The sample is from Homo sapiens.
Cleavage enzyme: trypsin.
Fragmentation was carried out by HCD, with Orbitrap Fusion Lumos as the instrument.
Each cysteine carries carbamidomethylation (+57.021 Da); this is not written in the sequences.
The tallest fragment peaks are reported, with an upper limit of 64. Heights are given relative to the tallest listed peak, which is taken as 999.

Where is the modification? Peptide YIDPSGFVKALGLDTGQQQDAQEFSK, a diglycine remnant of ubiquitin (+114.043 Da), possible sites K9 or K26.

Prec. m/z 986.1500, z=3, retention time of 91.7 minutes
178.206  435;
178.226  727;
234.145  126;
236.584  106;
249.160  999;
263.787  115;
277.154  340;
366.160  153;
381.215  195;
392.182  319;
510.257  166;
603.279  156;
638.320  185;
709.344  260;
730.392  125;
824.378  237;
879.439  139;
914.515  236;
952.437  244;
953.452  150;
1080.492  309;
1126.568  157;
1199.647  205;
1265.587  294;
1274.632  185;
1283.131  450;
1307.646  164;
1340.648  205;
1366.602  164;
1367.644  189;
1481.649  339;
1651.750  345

Looking at y9 at 1080.492, y13 at 1481.649 and y15 at 1651.750, the match is with K9, not with K26. K9 carries the modification: YIDPSGFVK[+114.0429]ALGLDTGQQQDAQEFSK.

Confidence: 99%
Peak labels: 234.145 is y2, 249.160 is a2, 277.154 is b2, 381.215 is y3, 392.182 is b3, 510.257 is y4, 638.320 is y5, 709.344 is y6, 730.392 is int(PSGFVK[+114.0429]), 824.378 is y7, 879.439 is b8, 952.437 is y8, 1080.492 is y9, 1265.587 is y11, 1274.632 is y23-NH3++, 1283.131 is y23++, 1340.648 is y24++, 1366.602 is y12, 1481.649 is y13, 1651.750 is y15